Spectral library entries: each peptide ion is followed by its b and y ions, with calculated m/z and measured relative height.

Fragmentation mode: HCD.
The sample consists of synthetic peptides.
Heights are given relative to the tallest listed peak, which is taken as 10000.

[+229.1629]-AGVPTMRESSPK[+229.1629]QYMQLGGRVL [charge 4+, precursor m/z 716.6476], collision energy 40
mass_to_charge=132.102 h=1045 ann=y1;
mass_to_charge=231.170 h=2090 ann=y2;
mass_to_charge=301.207 h=1642 ann=b1;
mass_to_charge=358.229 h=2686 ann=b2;
mass_to_charge=387.271 h=448 ann=y3;
mass_to_charge=444.293 h=448 ann=y4;
mass_to_charge=457.297 h=10000 ann=b3;
mass_to_charge=471.773 h=1343 ann=b7++;
mass_to_charge=501.314 h=2986 ann=y5;
mass_to_charge=567.324 h=1791 ann=b12+++;
mass_to_charge=610.010 h=3879 ann=b13+++;
mass_to_charge=614.398 h=2239 ann=y6;
mass_to_charge=623.327 h=1045 ann=b10++;
mass_to_charge=655.398 h=3879 ann=b5;
mass_to_charge=664.364 h=3433 ann=b14+++;
mass_to_charge=708.044 h=2090 ann=b15+++;
mass_to_charge=742.457 h=2388 ann=y7;
mass_to_charge=750.731 h=2837 ann=b16+++;
mass_to_charge=788.425 h=597 ann=b17+++;
mass_to_charge=803.098 h=1194 ann=y19+++;
mass_to_charge=809.969 h=2090 ann=y12++;
mass_to_charge=826.440 h=1194 ann=b19+++;
mass_to_charge=853.485 h=1045 ann=y13++;
mass_to_charge=873.497 h=2388 ann=y8;
mass_to_charge=897.001 h=1194 ann=y14++;
mass_to_charge=961.522 h=1493 ann=y15++;
mass_to_charge=996.043 h=746 ann=b14++;
mass_to_charge=1036.561 h=1791 ann=y9;
mass_to_charge=1164.619 h=895 ann=y10;
mass_to_charge=1204.143 h=1045 ann=y19++

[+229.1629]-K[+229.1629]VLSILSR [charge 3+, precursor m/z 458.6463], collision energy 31
mass_to_charge=175.119 h=7900 ann=y1;
mass_to_charge=262.151 h=600 ann=y2;
mass_to_charge=294.218 h=5098 ann=b1++;
mass_to_charge=343.752 h=5098 ann=b2++;
mass_to_charge=375.235 h=900 ann=y3;
mass_to_charge=400.294 h=5698 ann=b3++;
mass_to_charge=443.810 h=8301 ann=b4++;
mass_to_charge=488.319 h=900 ann=y4;
mass_to_charge=500.352 h=10000 ann=b5++;
mass_to_charge=556.894 h=8501 ann=b6++;
mass_to_charge=575.351 h=3601 ann=y5;
mass_to_charge=587.428 h=400 ann=b1;
mass_to_charge=600.410 h=5601 ann=b7++;
mass_to_charge=686.497 h=100 ann=b2;
mass_to_charge=688.435 h=2500 ann=y6;
mass_to_charge=787.504 h=2000 ann=y7;
mass_to_charge=886.613 h=300 ann=b4

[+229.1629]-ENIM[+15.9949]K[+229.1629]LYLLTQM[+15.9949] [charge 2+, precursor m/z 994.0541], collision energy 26
mass_to_charge=166.053 h=500 ann=y1;
mass_to_charge=294.112 h=2100 ann=y2;
mass_to_charge=359.213 h=1300 ann=b1;
mass_to_charge=395.159 h=2700 ann=y3;
mass_to_charge=473.256 h=300 ann=b2;
mass_to_charge=508.244 h=1400 ann=y4;
mass_to_charge=586.340 h=800 ann=b3;
mass_to_charge=602.362 h=900 ann=b6++;
mass_to_charge=621.328 h=1400 ann=y5;
mass_to_charge=683.894 h=2200 ann=b7++;
mass_to_charge=740.436 h=5400 ann=b8++;
mass_to_charge=784.391 h=700 ann=y6;
mass_to_charge=796.978 h=10000 ann=b9++;
mass_to_charge=847.502 h=6499 ann=b10++;
mass_to_charge=911.531 h=8101 ann=b11++;
mass_to_charge=1090.633 h=500 ann=b5;
mass_to_charge=1203.717 h=700 ann=b6;
mass_to_charge=1366.781 h=700 ann=b7;
mass_to_charge=1479.865 h=900 ann=b8;
mass_to_charge=1592.949 h=700 ann=b9;
mass_to_charge=1693.996 h=500 ann=b10

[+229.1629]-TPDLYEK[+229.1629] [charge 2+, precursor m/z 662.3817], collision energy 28
mass_to_charge=331.218 h=10000 ann=b1;
mass_to_charge=376.276 h=2600 ann=y1;
mass_to_charge=497.276 h=700 ann=y6++;
mass_to_charge=505.318 h=1300 ann=y2;
mass_to_charge=543.298 h=5000 ann=b3;
mass_to_charge=656.382 h=1000 ann=b4;
mass_to_charge=668.382 h=1600 ann=y3;
mass_to_charge=781.466 h=4900 ann=y4;
mass_to_charge=819.445 h=600 ann=b5;
mass_to_charge=896.493 h=400 ann=y5;
mass_to_charge=948.488 h=900 ann=b6;
mass_to_charge=993.545 h=8501 ann=y6

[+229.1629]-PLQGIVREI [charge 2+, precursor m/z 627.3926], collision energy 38
mass_to_charge=132.102 h=1000 ann=y1;
mass_to_charge=261.145 h=600 ann=y2;
mass_to_charge=327.223 h=500 ann=b1;
mass_to_charge=417.246 h=1700 ann=y3;
mass_to_charge=440.307 h=4299 ann=b2;
mass_to_charge=497.324 h=9102 ann=b7++;
mass_to_charge=516.314 h=1300 ann=y4;
mass_to_charge=561.845 h=2600 ann=b8++;
mass_to_charge=568.366 h=5098 ann=b3;
mass_to_charge=625.387 h=9502 ann=b4;
mass_to_charge=629.398 h=700 ann=y5;
mass_to_charge=686.420 h=4800 ann=y6;
mass_to_charge=738.471 h=10000 ann=b5;
mass_to_charge=814.478 h=3701 ann=y7;
mass_to_charge=837.540 h=5200 ann=b6;
mass_to_charge=927.562 h=2500 ann=y8

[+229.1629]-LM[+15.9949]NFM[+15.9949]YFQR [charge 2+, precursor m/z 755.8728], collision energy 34
mass_to_charge=175.119 h=10000 ann=y1;
mass_to_charge=303.178 h=1111 ann=y2;
mass_to_charge=343.254 h=8887 ann=b1;
mass_to_charge=450.246 h=1111 ann=y3;
mass_to_charge=604.333 h=1111 ann=b3;
mass_to_charge=613.309 h=2222 ann=y4;
mass_to_charge=751.401 h=2222 ann=b4;
mass_to_charge=898.436 h=1111 ann=b5

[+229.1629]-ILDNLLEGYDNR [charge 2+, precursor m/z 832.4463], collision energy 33
mass_to_charge=175.119 h=1000 ann=y1;
mass_to_charge=289.162 h=10000 ann=y2;
mass_to_charge=343.254 h=3101 ann=b1;
mass_to_charge=404.189 h=300 ann=y3;
mass_to_charge=456.338 h=1300 ann=b2;
mass_to_charge=567.252 h=100 ann=y4;
mass_to_charge=571.365 h=4099 ann=b3;
mass_to_charge=624.274 h=2200 ann=y5;
mass_to_charge=685.408 h=1200 ann=b4;
mass_to_charge=753.316 h=500 ann=y6;
mass_to_charge=798.492 h=1801 ann=b5;
mass_to_charge=866.400 h=600 ann=y7;
mass_to_charge=911.576 h=1200 ann=b6;
mass_to_charge=979.484 h=300 ann=y8;
mass_to_charge=1040.619 h=1300 ann=b7;
mass_to_charge=1093.527 h=2200 ann=y9;
mass_to_charge=1097.640 h=400 ann=b8;
mass_to_charge=1208.554 h=700 ann=y10;
mass_to_charge=1260.704 h=200 ann=b9;
mass_to_charge=1321.638 h=1400 ann=y11;
mass_to_charge=1375.731 h=1600 ann=b10

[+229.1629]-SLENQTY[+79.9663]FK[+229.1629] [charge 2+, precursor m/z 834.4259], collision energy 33
mass_to_charge=317.202 h=10000 ann=b1;
mass_to_charge=376.276 h=8799 ann=y1;
mass_to_charge=430.286 h=6299 ann=b2;
mass_to_charge=523.344 h=5298 ann=y2;
mass_to_charge=559.329 h=9399 ann=b3;
mass_to_charge=673.372 h=4399 ann=b4;
mass_to_charge=766.374 h=2800 ann=y3;
mass_to_charge=801.430 h=3999 ann=b5;
mass_to_charge=867.422 h=3899 ann=y4;
mass_to_charge=902.478 h=2500 ann=b6;
mass_to_charge=1109.523 h=2700 ann=y6;
mass_to_charge=1145.508 h=900 ann=b7;
mass_to_charge=1238.566 h=600 ann=y7;
mass_to_charge=1292.576 h=1300 ann=b8;
mass_to_charge=1351.650 h=1000 ann=y8

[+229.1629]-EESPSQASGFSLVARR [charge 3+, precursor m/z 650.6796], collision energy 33
mass_to_charge=175.119 h=10000 ann=y1;
mass_to_charge=488.255 h=2500 ann=b2;
mass_to_charge=575.287 h=10000 ann=b3;
mass_to_charge=688.376 h=2500 ann=y13++;
mass_to_charge=701.442 h=2500 ann=y6;
mass_to_charge=731.892 h=5000 ann=y14++;
mass_to_charge=759.372 h=5000 ann=b5;
mass_to_charge=796.413 h=2500 ann=y15++;
mass_to_charge=887.431 h=2500 ann=b6;
mass_to_charge=888.460 h=7500 ann=b15++

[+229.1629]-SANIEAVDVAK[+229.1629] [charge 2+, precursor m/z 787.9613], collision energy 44
mass_to_charge=317.202 h=7300 ann=b1;
mass_to_charge=376.276 h=6401 ann=y1;
mass_to_charge=388.239 h=4800 ann=b2;
mass_to_charge=447.313 h=4399 ann=y2;
mass_to_charge=502.282 h=10000 ann=b3;
mass_to_charge=546.381 h=4199 ann=y3;
mass_to_charge=615.366 h=2900 ann=b4;
mass_to_charge=661.408 h=1801 ann=y4;
mass_to_charge=744.409 h=5498 ann=b5;
mass_to_charge=760.477 h=900 ann=y5;
mass_to_charge=815.446 h=3301 ann=b6;
mass_to_charge=831.514 h=1200 ann=y6;
mass_to_charge=914.514 h=1000 ann=b7;
mass_to_charge=960.556 h=800 ann=y7;
mass_to_charge=1029.541 h=2700 ann=b8;
mass_to_charge=1073.640 h=100 ann=y8

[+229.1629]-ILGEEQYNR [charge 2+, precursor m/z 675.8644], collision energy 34
mass_to_charge=175.119 h=5601 ann=y1;
mass_to_charge=289.162 h=800 ann=y2;
mass_to_charge=343.254 h=10000 ann=b1;
mass_to_charge=452.225 h=800 ann=y3;
mass_to_charge=456.338 h=4700 ann=b2;
mass_to_charge=513.360 h=1600 ann=b3;
mass_to_charge=580.284 h=4199 ann=y4;
mass_to_charge=642.402 h=4900 ann=b4;
mass_to_charge=709.326 h=3000 ann=y5;
mass_to_charge=771.445 h=5601 ann=b5;
mass_to_charge=838.369 h=600 ann=y6;
mass_to_charge=895.390 h=5601 ann=y7;
mass_to_charge=899.504 h=5498 ann=b6;
mass_to_charge=1008.474 h=8901 ann=y8;
mass_to_charge=1062.567 h=1200 ann=b7;
mass_to_charge=1176.610 h=2500 ann=b8